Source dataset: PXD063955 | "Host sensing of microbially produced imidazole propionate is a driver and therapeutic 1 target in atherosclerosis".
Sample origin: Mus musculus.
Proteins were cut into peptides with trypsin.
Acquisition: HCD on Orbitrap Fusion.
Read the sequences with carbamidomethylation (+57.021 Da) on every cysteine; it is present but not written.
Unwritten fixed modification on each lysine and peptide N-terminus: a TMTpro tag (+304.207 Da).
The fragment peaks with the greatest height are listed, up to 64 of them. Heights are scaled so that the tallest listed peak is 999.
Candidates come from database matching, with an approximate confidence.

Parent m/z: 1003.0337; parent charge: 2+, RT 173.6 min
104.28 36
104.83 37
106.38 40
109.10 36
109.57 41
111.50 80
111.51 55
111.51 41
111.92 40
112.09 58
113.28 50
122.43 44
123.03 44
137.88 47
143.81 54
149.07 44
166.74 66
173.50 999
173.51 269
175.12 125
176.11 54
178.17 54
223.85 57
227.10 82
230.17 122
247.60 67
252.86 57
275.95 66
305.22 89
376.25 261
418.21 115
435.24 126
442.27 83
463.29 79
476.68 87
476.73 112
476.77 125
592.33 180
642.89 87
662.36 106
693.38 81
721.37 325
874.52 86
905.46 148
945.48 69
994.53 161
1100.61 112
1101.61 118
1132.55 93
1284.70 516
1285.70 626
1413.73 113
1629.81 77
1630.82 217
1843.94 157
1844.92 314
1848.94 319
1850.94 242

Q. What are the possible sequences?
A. ASEEPSPELVNLPYR
P(correct): 0.99

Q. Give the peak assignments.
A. 112.09 (imm. R-NH3), 175.12 (y1), 305.22 (tag ion), 376.25 (b1), 418.21 (y3-NH3), 435.24 (y3), 463.29 (b2), 592.33 (b3), 662.36 (y5), 693.38 (a4), 721.37 (b4), 874.52 (y7), 905.46 (b6), 1100.61 (y9), 1101.61 (y9 iso1), 1284.70 (y11), 1285.70 (y11 iso1), 1413.73 (y12), 1629.81 (y14)

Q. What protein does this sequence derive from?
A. Chromatin assembly factor 1 subunit B (Chaf1b, Q9D0N7), residues 309 to 323.

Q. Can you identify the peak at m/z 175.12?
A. The peak at m/z 175.12 is y1: the last residue (R), charge 1+.

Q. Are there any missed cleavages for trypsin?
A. It has none.

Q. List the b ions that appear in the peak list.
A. b1, b2, b3, b4 and b6.